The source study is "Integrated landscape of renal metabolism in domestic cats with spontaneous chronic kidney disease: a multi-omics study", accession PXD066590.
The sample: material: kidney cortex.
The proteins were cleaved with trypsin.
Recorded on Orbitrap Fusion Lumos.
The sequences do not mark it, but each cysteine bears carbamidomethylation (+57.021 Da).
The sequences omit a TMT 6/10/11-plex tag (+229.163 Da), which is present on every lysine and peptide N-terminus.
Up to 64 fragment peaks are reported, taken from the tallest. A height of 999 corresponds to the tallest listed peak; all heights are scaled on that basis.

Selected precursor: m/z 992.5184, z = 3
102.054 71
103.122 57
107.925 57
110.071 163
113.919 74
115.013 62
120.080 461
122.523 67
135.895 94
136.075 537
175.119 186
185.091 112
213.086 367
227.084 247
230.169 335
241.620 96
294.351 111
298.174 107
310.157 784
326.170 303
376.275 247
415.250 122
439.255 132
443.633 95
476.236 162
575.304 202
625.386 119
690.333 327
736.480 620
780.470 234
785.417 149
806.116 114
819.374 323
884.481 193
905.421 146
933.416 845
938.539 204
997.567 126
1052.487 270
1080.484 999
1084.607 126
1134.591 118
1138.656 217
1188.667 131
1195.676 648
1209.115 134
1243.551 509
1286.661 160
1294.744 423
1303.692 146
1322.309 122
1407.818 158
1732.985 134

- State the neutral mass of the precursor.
  From (m/z − 1.00728) × 3 we get 2974.533 Da.

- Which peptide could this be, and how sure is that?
  MDVDENFYPDLLVGSLSDHVVLLR (prob. 99%)

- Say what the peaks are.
  102.054: imm(E) | 110.071: imm(H) | 120.080: imm(F) | 136.075: imm(Y) | 175.119: y1 | 185.091: internal-PD-CO | 213.086: internal-PD | 230.169: tag ion | 326.170: internal-PDL | 439.255: internal-PDLL | 476.236: b2 | 575.304: b3 | 690.333: b4 | 736.480: y6 | 819.374: b5 | 905.421: a6 | 933.416: b6 | 938.539: y8 | 1052.487: a7 | 1080.484: b7 | 1134.591: y20-H2O 2+ | 1138.656: y10 | 1195.676: y11 | 1243.551: b8 | 1294.744: y12 | 1407.818: y13 | 1732.985: y16

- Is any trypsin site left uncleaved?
  No site was missed.

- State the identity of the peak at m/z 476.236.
  The m/z 476.236 peak is b2, meaning the first 2 residues (MD), charge 1+.

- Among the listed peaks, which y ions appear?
  y1, y6, y8, y10, y11, y12, y13 and y16.

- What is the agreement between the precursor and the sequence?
  Expected m/z 992.5177; deviation +0.7 ppm.